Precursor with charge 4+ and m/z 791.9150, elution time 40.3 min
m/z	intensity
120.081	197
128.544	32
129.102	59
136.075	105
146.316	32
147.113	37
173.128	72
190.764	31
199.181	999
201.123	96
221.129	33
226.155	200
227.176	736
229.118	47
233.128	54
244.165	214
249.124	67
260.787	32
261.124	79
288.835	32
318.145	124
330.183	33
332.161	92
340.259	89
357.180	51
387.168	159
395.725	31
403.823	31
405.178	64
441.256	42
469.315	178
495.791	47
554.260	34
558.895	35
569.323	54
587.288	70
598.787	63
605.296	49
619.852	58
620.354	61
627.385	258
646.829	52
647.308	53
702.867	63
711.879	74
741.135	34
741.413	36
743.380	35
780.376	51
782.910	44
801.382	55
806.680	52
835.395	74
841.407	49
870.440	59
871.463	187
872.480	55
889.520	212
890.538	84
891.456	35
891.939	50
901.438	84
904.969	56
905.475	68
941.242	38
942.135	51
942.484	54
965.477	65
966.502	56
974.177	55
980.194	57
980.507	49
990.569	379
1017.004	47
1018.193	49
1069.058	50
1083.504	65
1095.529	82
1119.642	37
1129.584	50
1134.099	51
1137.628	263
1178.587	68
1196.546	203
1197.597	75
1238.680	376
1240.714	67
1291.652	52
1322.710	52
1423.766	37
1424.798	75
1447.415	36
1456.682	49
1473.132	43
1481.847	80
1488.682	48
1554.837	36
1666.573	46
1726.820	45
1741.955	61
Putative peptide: ILLDQGQTHSVETPYGSVTFTVYGTPKPK with an M+1 precursor (strong)
Formula: C144H223N35O45 | Intensity explained: 65% | Bond coverage: 14 of 28 | Protein: Protein NDRG2 (NDRG2, Q9UN36) | Species: Homo sapiens | Stretches of unproven order: D4-T13, P14-Y15, S17-V18, G24-T25, P26-K27
Peak identities:
ion	m/z
F immonium	120.081
y1-H2O	129.102
Y immonium	136.075
y1	147.113
internal VT-CO	173.128
a2	199.181
internal VT	201.123
internal TF-CO	221.129
y2-H2O	226.155
b2	227.176
internal LD	229.118
internal PY-CO	233.128
y2	244.165
internal TF	249.124
internal PY	261.124
internal PYG	318.145
b3	340.259
internal LDQ	357.180
y7++	395.725
internal PYGS	405.178
y4	469.315
y9++	495.791
y10++	569.323
internal PYGSVT	605.296
y11++	619.852
y11++ iso1	620.354
y6	627.385
b13-H2O++	702.867
b13++	711.879
y14++	741.413
b16++	870.440
y16++	871.463
y8-NH3	872.480
y8	889.520
y26+++	942.135
b27+++	974.177
y9	990.569
y10-H2O	1119.642
y10	1137.628
b22-H2O++	1178.587
y11	1238.680
y13	1424.798

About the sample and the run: Sample source (organism): Homo sapiens. Digestion: trypsin. Fragmentation = HCD.